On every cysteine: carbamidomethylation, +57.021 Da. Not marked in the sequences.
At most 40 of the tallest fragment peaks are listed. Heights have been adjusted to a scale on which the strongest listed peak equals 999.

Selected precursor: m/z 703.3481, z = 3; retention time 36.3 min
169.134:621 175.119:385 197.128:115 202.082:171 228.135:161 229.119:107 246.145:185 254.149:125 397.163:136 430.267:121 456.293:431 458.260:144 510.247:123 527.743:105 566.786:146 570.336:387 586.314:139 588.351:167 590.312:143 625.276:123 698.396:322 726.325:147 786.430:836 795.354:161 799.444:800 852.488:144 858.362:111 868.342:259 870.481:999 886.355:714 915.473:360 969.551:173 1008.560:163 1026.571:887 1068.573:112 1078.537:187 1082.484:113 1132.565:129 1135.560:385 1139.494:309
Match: VCHLDTCPVGVATQNPALR
Certainty: high
Formula: C88H146N28O28S2
Error: -3.7 ppm
Matched intensity: 68%
Backbone bonds with an ion: 13 of 18
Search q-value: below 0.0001
Species: Frankia alni
Neutral mass: 2107.022 Da
Explained peaks: 169.134 -> int. PV-28 | 175.119 -> y1 | 197.128 -> int. PV | 228.135 -> int. GVA | 229.119 -> int. LD | 254.149 -> int. PVG | 397.163 -> b3 | 456.293 -> y4 | 510.247 -> b4 | 570.336 -> y5 | 625.276 -> b5 | 698.396 -> y6 | 726.325 -> b6 | 799.444 -> y7 | 858.362 -> a7 | 868.342 -> b7-18 | 870.481 -> y8 | 886.355 -> b7 | 969.551 -> y9 | 1008.560 -> y10-18 | 1026.571 -> y10 | 1082.484 -> b9 | 1139.494 -> b10
Likely also present: AAQGYEPVALCAR (2+, m/z 703.35): 590.312 -> y5 | 786.430 -> y7 | 915.473 -> y8 | 1078.537 -> y9 | 1135.560 -> y10

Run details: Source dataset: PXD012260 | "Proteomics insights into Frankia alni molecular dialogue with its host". Source species: Frankia alni ACN14a. Recorded for this sample: strain: ACN14a. Proteolysis was carried out with trypsin. Instrument = Q Exactive.